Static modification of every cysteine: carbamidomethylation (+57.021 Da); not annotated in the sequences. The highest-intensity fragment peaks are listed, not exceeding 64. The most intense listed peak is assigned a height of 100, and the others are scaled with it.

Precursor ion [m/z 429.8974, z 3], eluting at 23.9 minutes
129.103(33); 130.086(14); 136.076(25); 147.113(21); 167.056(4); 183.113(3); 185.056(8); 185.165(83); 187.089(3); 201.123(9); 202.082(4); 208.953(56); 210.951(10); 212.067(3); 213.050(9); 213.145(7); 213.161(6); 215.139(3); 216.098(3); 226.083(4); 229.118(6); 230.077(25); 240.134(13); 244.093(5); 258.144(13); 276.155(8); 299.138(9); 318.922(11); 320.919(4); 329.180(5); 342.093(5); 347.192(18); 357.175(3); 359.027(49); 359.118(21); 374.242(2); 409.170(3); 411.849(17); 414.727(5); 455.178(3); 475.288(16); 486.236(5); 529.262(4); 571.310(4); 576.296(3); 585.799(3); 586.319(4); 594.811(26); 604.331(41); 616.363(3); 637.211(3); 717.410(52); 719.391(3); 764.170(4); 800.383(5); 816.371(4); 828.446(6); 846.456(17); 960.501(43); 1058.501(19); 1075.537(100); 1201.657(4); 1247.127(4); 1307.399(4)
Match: VIDNEIEKAEK
Probability: 99%
Could also be: none in contention
PTMs: none; Formula: C55H94N14O21; Mass error: -1.1 ppm; Source protein: Eukaryotic translation initiation factor 3 subunit A (PF3D7_1212700, Q8I5S6); Protein positions: 1298-1308; Taxon: Plasmodium falciparum; Observed mass: 1286.670 Da; Residues the ladder does not order: none
Peak labels: y(1)-H2O+ 129.103, y(1)-NH3+ 130.086, y(1)+ 147.113, a(2)+ 185.165, internal ID-CO 201.123, internal DN-CO 202.082, b(2)+ 213.161, internal NE-CO 216.098, internal NE-H2O 226.083, internal ID 229.118, internal DN 230.077, internal NE 244.093, y(2)-H2O+ 258.144, y(2)+ 276.155, y(3)-H2O+ 329.180, y(3)+ 347.192, internal NEI 357.175, internal DNE 359.118, y(7)-H2O++ 414.727, y(4)+ 475.288, y(9)-H2O++ 529.262, y(10)-H2O++ 585.799, y(5)-H2O+ 586.319, y(10)++ 594.811, y(5)+ 604.331, y(6)+ 717.410, y(7)-H2O+ 828.446, y(7)+ 846.456, y(8)+ 960.501, y(9)-NH3+ 1058.501, y(9)+ 1075.537

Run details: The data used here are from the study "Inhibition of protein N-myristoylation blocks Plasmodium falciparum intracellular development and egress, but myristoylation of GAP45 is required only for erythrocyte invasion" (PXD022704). The sample was sourced from Plasmodium falciparum 3D7. Recorded for this sample: strain: 3D7; material: schizont-stage parasites (saponin-lysed infected erythrocytes); treatment: vehicle (DMSO); time: 11 hours labelling, 34 to 45 hours post-invasion; medium: RPMI 1640 with Albumax II; extract: YnMyr-labelled proteins, neutravidin enriched. Enzyme: trypsin. Analysis was carried out on Q Exactive.